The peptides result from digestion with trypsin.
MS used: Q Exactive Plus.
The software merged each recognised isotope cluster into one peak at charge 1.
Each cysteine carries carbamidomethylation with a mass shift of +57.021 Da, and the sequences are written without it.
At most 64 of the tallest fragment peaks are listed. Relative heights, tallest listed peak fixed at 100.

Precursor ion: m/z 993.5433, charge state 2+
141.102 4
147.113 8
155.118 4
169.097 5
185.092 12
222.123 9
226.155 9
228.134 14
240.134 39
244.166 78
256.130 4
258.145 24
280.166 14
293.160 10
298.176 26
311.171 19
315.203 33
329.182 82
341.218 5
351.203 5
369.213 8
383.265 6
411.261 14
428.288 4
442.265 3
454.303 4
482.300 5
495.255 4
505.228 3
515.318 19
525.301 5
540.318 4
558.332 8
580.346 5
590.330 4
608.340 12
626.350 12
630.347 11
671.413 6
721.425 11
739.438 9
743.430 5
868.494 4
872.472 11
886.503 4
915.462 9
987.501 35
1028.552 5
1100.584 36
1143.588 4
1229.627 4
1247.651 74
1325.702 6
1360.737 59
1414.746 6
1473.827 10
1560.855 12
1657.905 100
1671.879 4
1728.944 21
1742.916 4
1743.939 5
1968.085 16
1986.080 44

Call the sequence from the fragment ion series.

Precursor m/z 993.5433 at 2+ works out to 1985.072 Da neutral mass.

From the C-terminus, the y series, with water plus one proton (19.018) as its origin:
y1 147.113: +128.095 = K
y2 244.166: +97.053 = P
y3 315.203: +71.037 = A
y4 428.288: +113.085 = L/I
y5 515.318: +87.030 = S
y6 630.347: +115.029 = D
y7 743.430: +113.083 = L/I
y8 872.472: +129.042 = E
y9 987.501: +115.029 = D
y10 1100.584: +113.083 = L/I
y11 1247.651: +147.067 = F
y12 1360.737: +113.086 = L/I
y13 1473.827: +113.090 = L/I
y14 1560.855: +87.028 = S
y15 1657.905: +97.050 = P
y16 1728.944: +71.039 = A
MH+ - last y ion: 257.14 = a gap consistent with A + W, or E + K, or R + T

Series: b; read from: N-terminus; start: a proton (1.007):
b2 258.145: +257.138 = a gap consistent with E + K, or R + T
b3 329.182: +71.037 = A
b(n) 626.350: +297.168 = a gap (residues unknown)
b(n) 739.438: +113.088 = L/I
b(n) 886.503: +147.065 = F
b(n) 1671.879: +785.376 = a gap (residues unknown)
b(n) 1742.916: +71.037 = A
The gap from the last b ion to the whole peptide (MH+, less water) is 225.15, which corresponds to a gap consistent with K + P

What the steps support is {257.138}APSLLFLDELDSLAPK; they leave the rest open. Leu and Ile weigh the same, so both are written L.

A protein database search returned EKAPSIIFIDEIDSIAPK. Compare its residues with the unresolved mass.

Gap 257.138 -> EK (257.138)
Calculated mass 1985.072 Da; observed 1985.072 Da.

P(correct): 99%
Ions assigned:
ion	m/z
y1	147.113
y2	244.166
y3	315.203
y4	428.288
y5	515.318
y6	630.347
y7	743.430
y8	872.472
y9	987.501
y10	1100.584
y11	1247.651
y12	1360.737
y13	1473.827
y14	1560.855
y15	1657.905
y16	1728.944
b2	258.145
b3	329.182
b6	626.350
b7	739.438
b8	886.503
b15	1671.879
b16	1742.916
y2-18	226.155
y3-17	298.176
y4-17	411.261
b2-18	240.134
b3-18	311.171
b5-18	495.255
b6-18	608.340
b7-18	721.425
b8-18	868.494
prec	1986.080
internal AP-28	141.102
internal AP	169.097
internal PS	185.092
internal APS	256.130
internal APSI	369.213
internal FIDE	505.228
internal PSIIF	558.332
internal PSIIFI	671.413